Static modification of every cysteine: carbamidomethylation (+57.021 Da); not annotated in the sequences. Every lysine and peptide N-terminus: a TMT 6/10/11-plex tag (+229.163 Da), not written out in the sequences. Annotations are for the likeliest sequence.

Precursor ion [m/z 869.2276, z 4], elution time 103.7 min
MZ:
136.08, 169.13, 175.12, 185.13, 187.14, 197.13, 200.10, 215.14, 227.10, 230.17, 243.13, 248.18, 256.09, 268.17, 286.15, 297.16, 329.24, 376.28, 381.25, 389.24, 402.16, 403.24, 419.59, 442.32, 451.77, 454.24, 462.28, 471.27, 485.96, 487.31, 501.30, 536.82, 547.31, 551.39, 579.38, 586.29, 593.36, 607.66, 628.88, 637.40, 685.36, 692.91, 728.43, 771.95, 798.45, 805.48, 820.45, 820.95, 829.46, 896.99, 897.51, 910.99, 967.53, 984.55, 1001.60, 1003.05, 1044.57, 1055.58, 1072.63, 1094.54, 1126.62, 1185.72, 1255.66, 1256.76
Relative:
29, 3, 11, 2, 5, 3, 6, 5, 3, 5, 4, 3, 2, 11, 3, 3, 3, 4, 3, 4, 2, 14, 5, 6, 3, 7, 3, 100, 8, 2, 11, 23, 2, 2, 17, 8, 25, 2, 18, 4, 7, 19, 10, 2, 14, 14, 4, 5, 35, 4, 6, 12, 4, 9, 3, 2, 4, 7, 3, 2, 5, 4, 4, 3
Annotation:
y1 +R 175.12
y4 +PAQ 471.27
y5 +D 586.29
y6 +V 685.36
y7 +L 798.45
y8 +V 897.51
y9 +S 984.55
y10 +A 1055.58
y11 +A 1126.62
y12 +E 1255.66
b1 +V 329.24
b2 +L 442.32
b3 +H 579.38
b5 +PE 805.48
b5 2+ 403.24
b6 2+ +P 451.77
b7 +V 1001.60
b7 2+ 501.30
b8 +A 1072.63
b8 2+ 536.82
b9 +I 1185.72
b9 2+ 593.36
b10 +A 1256.76
b10 2+ 628.88
b11 2+ +Q 692.91
b12 2+ +A 728.43
b13 2+ +S 771.95
b14 2+ +D 829.46
b15 2+ +Y 910.99
b16 2+ +L 967.53
b17 2+ +A 1003.05
y2-NH3 286.15
y4-NH3 454.24
b14-H2O 2+ 820.45
b14-NH3 2+ 820.95
b18-H2O 2+ 1044.57
a3 551.39
int PV-CO 169.13
int AI 185.13
int TL-CO 187.14
int PV 197.13
int AQ 200.10
int TL 215.14
int PE 227.10
int LE 243.13
int PVA 268.17
int PAQ 297.16
int PVAI 381.25
int QASD 402.16
imm. Y 136.08
whole tag 230.17
Best hit: VLHPEPVAIAQASDYLATLEAASVLVDPAQR (99%)
Mods: only the fixed ones
Theoretical neutral mass: 3472.8769 Da
Precursor error: +1.3 ppm
Measured neutral mass: 3472.881 Da

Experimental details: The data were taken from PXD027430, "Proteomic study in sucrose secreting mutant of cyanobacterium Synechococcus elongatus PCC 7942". In terms of species, the sample is from Synechococcus elongatus PCC 7942 = FACHB-805. Recorded for this sample: strain: PCC 7942. Enzyme used for proteolysis: trypsin. MS used: Q Exactive HF.